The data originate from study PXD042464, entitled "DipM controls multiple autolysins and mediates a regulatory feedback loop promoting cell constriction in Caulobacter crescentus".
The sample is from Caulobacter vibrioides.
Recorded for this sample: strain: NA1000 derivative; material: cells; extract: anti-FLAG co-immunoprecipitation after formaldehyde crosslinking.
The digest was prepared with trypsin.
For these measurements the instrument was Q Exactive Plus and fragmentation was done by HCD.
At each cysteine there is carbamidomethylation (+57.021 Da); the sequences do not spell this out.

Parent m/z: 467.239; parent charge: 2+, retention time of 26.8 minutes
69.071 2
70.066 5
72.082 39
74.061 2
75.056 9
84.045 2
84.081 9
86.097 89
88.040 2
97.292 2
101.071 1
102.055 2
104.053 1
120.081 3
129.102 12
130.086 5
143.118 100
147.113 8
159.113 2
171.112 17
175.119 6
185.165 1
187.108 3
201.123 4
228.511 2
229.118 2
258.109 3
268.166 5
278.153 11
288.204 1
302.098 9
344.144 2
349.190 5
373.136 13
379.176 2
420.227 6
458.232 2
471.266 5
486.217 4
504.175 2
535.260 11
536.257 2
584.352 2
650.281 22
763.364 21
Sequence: GIIDDAAMK (almost certain)
Modified residues: none | Molecular formula: C39H68N10O14S | Calculated mass: 932.4637 Da | Explained intensity: 75% | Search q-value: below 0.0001 | From protein: 3-hydroxybutyryl-CoA dehydrogenase (CCNA_00752, A0A0H3C7Q1) | Protein positions: 58-66 | Observed mass: 932.463 Da | Residues the ladder does not order: G1-I2
Labelled peaks:
84.081	imm K-NH3
86.097	imm L/I
88.040	imm D
104.053	imm M
129.102	y1-H2O
130.086	y1-NH3
143.118	a2
147.113	y1
171.112	b2
201.123	internal-ID-CO
229.118	internal-ID
258.109	internal-DAA
278.153	y2
302.098	internal-DDA
344.144	internal-IDD
349.190	y3
373.136	internal-DDAA
420.227	y4
458.232	precursor-H2O²⁺
650.281	y6
763.364	y7